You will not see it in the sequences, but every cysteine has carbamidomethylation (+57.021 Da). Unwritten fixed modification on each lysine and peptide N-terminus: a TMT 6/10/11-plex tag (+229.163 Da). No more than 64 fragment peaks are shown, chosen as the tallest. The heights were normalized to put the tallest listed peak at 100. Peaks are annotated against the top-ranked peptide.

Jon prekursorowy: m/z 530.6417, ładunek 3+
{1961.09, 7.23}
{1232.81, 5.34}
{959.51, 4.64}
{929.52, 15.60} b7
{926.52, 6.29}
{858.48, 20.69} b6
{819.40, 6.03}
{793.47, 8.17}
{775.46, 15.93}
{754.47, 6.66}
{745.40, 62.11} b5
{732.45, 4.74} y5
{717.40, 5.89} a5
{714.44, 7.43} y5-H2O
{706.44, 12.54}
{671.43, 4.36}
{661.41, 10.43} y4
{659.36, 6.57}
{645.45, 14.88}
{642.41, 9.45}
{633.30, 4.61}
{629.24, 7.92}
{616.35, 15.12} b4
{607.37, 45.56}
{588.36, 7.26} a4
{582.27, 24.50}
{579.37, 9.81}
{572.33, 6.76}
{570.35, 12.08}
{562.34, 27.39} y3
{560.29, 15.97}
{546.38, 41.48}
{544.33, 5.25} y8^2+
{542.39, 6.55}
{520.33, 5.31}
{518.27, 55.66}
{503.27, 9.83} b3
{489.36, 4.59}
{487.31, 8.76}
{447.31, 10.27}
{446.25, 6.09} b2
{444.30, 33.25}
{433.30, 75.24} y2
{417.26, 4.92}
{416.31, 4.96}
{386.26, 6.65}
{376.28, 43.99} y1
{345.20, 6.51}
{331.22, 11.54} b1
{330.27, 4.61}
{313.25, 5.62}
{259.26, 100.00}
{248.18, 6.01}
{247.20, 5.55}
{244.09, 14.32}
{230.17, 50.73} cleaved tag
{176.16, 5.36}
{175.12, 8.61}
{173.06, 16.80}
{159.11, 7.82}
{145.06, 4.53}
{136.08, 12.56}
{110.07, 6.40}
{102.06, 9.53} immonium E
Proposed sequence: TDGIELAVEGK
Conf.: 99%
Modifications: only the fixed ones
Chemical formula: C64[13C]8H122N14[15N]2O23
Theoretical neutral mass: 1588.9078 Da
Precursor error: -2.8 ppm
Share of listed intensity explained: 38%
Cleavages seen: 10 of 10
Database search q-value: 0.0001
Residues the ladder does not order: none
Further peaks fit a co-eluting peptide: TLYVSVDPYM[Oxidation]R (3+, m/z 530.28): y1 at 175.12 | b2 at 444.30 | y4 at 582.27 | b3 at 607.37 | b4 at 706.44 | b5 at 793.47

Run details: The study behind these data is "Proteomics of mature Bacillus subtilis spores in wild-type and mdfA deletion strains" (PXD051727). Source species: Bacillus subtilis PY79. The study asks how metabolic differentiation during sporulation, which depends on the mdfA (yjbA) gene, affects the proteome of mature Bacillus subtilis spores. Wild-type and mdfA deletion spores were labelled with two TMT10plex tags (129C and 130N), combined, and split into eight high-pH reversed-phase fractions. The sample: strain: PY79; material: mature spores; extract: high pH reversed-phase peptide fraction; fraction: 3. Proteolysis was carried out with trypsin. MS used: Orbitrap Fusion.